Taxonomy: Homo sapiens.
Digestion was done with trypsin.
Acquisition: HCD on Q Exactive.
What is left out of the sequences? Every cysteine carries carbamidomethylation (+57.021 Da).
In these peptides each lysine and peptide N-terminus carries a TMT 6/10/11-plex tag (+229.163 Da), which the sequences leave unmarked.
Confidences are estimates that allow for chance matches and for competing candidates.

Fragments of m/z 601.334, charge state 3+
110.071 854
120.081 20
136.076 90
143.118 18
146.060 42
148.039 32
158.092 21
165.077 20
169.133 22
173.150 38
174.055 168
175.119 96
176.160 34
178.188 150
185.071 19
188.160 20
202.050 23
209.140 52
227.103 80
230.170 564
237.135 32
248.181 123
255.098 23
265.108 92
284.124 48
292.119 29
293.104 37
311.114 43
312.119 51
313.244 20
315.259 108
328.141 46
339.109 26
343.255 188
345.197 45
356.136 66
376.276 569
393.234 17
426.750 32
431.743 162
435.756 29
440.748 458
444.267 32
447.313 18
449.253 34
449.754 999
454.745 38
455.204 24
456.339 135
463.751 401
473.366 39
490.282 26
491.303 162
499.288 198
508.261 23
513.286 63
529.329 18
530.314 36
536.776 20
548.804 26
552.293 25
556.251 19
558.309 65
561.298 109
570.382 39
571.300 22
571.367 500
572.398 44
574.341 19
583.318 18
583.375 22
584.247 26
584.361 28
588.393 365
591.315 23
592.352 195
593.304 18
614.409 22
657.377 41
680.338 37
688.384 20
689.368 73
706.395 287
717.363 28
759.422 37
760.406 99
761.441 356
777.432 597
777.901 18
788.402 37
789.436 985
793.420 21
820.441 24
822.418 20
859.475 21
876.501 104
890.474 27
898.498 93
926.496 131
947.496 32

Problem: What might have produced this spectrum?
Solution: ILDW[Dioxidation]HVANTDK [0.90]

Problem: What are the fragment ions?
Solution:
- immonium H, 110.071
- HV-28 internal, 209.140
- cleaved tag, 230.170
- HV internal, 237.135
- a1, 315.259
- W[Dioxidation]H-28 internal, 328.141
- b1, 343.255
- W[Dioxidation]H internal, 356.136
- y1, 376.276
- b5-18^2, 454.745
- W[Dioxidation]HV internal, 455.204
- b2, 456.339
- b5^2, 463.751
- y2, 491.303
- b6^2, 513.286
- b7^2, 548.804
- b3, 571.367
- y3-18, 574.341
- LDW[Dioxidation]H internal, 584.247
- y3, 592.352
- y4-18, 688.384
- y4-17, 689.368
- y4, 706.395
- y5-18, 759.422
- y5-17, 760.406
- a4, 761.441
- y5, 777.432
- b4, 789.436
- y6-17, 859.475
- y6, 876.501
- a5, 898.498
- b5, 926.496

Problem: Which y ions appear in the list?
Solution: y1, y2, y3, y4, y5 and y6.

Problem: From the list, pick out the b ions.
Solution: b1, b2, b3, b4, b5, b6 and b7.

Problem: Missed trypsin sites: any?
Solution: No missed sites.